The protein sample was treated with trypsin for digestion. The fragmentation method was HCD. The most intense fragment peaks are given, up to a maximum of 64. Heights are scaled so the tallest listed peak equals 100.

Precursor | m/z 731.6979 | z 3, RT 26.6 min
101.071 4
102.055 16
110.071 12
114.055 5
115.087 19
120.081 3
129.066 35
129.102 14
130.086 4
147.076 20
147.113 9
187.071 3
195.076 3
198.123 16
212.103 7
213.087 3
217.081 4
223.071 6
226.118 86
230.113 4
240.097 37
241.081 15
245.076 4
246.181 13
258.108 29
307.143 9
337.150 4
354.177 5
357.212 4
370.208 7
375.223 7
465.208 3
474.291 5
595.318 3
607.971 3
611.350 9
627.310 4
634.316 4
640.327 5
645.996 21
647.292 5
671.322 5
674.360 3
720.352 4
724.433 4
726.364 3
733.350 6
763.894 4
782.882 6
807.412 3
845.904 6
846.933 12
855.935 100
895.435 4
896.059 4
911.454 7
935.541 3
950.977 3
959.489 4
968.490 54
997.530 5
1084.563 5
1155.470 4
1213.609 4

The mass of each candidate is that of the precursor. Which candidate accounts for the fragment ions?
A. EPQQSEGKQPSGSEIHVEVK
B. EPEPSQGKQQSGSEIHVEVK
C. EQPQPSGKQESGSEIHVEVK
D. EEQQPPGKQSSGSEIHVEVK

C
The matched b and y ions number 9 for A, 8 for B, 14 for C and 8 for D.

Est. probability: 99%
Assignments:
101.071,imm(Q)
102.055,a1
110.071,imm(H)
129.102,y1-H2O
130.086,y1-NH3
147.113,y1
198.123,internal-QP-CO
217.081,internal-ES
226.118,internal-QP
230.113,a2
240.097,b2-H2O
241.081,b2-NH3
246.181,y2
258.108,b2
337.150,b3-H2O
354.177,internal-QPQ
357.212,y3-H2O
370.208,internal-PSGK
375.223,y3
465.208,b4-H2O
474.291,y4
595.318,internal-PQPSGK
611.350,y5
627.310,internal-PSGKQE
645.996,y18+++
724.433,y6
763.894,y14++
807.412,y15++
846.933,y16-H2O++
855.935,y16++
911.454,y17-NH3++
959.489,y18-H2O++
968.490,y18++
997.530,y9
1084.563,y10
1213.609,y11